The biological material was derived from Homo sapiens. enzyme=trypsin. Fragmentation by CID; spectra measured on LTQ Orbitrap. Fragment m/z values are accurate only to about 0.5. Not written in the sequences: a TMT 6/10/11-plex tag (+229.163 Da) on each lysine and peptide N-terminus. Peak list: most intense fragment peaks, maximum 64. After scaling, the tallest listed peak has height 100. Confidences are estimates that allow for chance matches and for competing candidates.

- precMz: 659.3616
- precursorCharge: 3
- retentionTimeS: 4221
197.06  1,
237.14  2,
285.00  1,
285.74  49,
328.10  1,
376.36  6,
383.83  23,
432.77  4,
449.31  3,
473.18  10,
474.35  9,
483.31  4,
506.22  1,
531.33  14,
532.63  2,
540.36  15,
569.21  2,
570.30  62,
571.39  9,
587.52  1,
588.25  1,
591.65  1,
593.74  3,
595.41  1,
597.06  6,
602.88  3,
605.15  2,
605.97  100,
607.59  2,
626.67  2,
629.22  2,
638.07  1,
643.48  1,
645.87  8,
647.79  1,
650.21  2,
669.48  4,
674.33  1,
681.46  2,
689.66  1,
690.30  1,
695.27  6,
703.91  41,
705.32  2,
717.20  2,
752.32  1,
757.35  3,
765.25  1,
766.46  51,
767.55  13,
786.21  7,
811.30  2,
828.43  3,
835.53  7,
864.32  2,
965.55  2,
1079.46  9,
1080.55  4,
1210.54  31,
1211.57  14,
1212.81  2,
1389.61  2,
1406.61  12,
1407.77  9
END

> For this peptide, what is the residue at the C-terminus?
Lysine, i.e. K.

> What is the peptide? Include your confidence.
LMNEFTNMPVPPK
Assignment confidence: high, 99%
Other candidates: none in contention

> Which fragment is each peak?
605.97  b8 2+
570.30  y3
766.46  y5
285.74  y3 2+
703.91  b10 2+
1210.54  b8
383.83  y5 2+
540.36  b7 2+
1211.57  b8 isotope
531.33  b7-H2O 2+
767.55  y5 isotope
1406.61  b10
473.18  y2
1079.46  b7
571.39  y3 isotope
1407.77  b10 isotope
376.36  y1
669.48  y4
483.31  b6 2+
432.77  b5 2+
1080.55  b7 isotope
449.31  y6 2+
237.14  y2 2+
864.32  b5
1389.61  b10-NH3
588.25  b3

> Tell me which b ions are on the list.
b3, b5, b6, b7, b8 and b10.